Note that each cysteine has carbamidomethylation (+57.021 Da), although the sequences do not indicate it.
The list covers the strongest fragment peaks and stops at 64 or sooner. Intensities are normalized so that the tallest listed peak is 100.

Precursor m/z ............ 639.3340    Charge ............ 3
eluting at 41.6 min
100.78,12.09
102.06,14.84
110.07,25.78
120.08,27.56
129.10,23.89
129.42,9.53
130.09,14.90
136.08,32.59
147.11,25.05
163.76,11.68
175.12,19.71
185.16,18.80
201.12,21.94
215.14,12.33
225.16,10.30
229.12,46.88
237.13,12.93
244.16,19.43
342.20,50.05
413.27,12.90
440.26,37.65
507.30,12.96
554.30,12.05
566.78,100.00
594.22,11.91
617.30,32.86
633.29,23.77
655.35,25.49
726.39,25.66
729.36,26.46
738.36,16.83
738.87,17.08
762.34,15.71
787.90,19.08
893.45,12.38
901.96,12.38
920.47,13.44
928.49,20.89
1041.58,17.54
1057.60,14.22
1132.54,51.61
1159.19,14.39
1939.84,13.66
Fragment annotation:
175.12 → y1 +R
440.26 → y4 +PPA
554.30 → y5 +N
655.35 → y6 +T
726.39 → y7 +A
920.47 → y9 +GH
1132.54 → y11 +PD
566.78 → y11(2+)
617.30 → y12(2+) +T
738.36 → y14(2+) +EL
787.90 → y15(2+) +V
901.96 → y17(2+) +DI
229.12 → b2 +LD
342.20 → b3 +I
738.87 → b14(2+)
729.36 → y14-H2O(2+)
201.12 → a2
215.14 → int LT
102.06 → immonium E
110.07 → immonium H
First choice: LDIVELTPDGHATNPPAR, probability 99%
Calculated mass: 1914.9799 Da | Protein's organism: Mycobacterium tuberculosis | Measured neutral mass: 1914.980 Da | Stretches of unproven order: E5-L6, P8-D9, G10-H11, P15-A17

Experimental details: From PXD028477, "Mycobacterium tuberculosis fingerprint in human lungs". The study's record names Homo sapiens and Mycobacterium tuberculosis H37Rv. Sample details: material: exhaled breath condensate; extract: total protein, trypsin digest. Protein digestion was performed with trypsin. Tandem mass spectra were obtained on Q Exactive HF-X.